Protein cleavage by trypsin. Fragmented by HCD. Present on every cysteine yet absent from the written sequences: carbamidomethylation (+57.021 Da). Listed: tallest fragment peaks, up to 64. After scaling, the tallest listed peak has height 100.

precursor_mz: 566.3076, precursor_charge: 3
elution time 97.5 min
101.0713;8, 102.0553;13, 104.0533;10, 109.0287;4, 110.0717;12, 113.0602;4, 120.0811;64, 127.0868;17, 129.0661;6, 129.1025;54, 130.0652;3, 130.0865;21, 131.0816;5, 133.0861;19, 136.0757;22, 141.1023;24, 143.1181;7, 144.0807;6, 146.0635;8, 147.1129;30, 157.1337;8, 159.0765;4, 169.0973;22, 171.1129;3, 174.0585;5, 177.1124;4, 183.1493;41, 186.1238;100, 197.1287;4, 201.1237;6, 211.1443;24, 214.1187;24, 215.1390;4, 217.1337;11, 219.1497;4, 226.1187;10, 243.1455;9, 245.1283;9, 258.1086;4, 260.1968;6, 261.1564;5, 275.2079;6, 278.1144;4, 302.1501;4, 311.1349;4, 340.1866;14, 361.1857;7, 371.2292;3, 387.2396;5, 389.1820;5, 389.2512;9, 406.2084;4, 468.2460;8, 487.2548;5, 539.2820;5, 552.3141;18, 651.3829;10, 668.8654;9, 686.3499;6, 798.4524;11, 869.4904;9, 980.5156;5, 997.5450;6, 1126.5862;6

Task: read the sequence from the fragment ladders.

The 3+ precursor ion, m/z 566.3076, has neutral mass 1695.901 Da.

Reading the y ions from the C-terminus, with water plus a proton (19.018) as the start:
y1 147.1129: +128.0951 = K
y2 275.2079: +128.0950 = K
y3 389.2512: +114.0433 = N
y4 552.3141: +163.0629 = Y
y5 651.3829: +99.0688 = V
y6 798.4524: +147.0695 = F
y7 869.4904: +71.0380 = A
y8 997.5450: +128.0546 = Q
y9 1126.5862: +129.0412 = E
MH+ - last y ion: 570.32 = a gap that this step does not resolve

b ladder, read from the N-terminal end, beginning with a proton (1.007):
b2 214.1187: +213.1114 = possibly G + R, or N + V (order not shown)
b3 361.1857: +147.0670 = F

The complement of y 1126.5862 lies 210.14 from b 361.1857: possibly L/I + P (order not shown)

From these steps alone: {213.1114}F{210.14}EQAFVYNKK.

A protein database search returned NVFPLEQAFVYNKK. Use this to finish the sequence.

NV weighs 213.111, for the gap of 213.1114.
PL weighs 210.137, for the gap of 210.14.
Peptide mass: 1695.898 Da (calculated).

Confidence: confident
Fragment assignments:
- imm(Q), 101.0713
- imm(E), 102.0553
- imm(F), 120.0811
- y1-H2O, 129.1025
- y1-NH3, 130.0865
- imm(Y), 136.0757
- y1, 147.1129
- internal PL-CO, 183.1493
- a2, 186.1238
- internal PL, 211.1443
- b2, 214.1187
- internal FP-CO, 217.1337
- internal NK, 243.1455
- internal FP, 245.1283
- internal EQ, 258.1086
- y2, 275.2079
- internal YN, 278.1144
- internal PLE, 340.1866
- b3, 361.1857
- y3, 389.2512
- internal YNK, 406.2084
- internal PLEQ, 468.2460
- internal FPLE, 487.2548
- internal PLEQA, 539.2820
- y4, 552.3141
- y5, 651.3829
- y11(2+), 668.8654
- internal PLEQAF, 686.3499
- y6, 798.4524
- y7, 869.4904
- y8-NH3, 980.5156
- y8, 997.5450
- y9, 1126.5862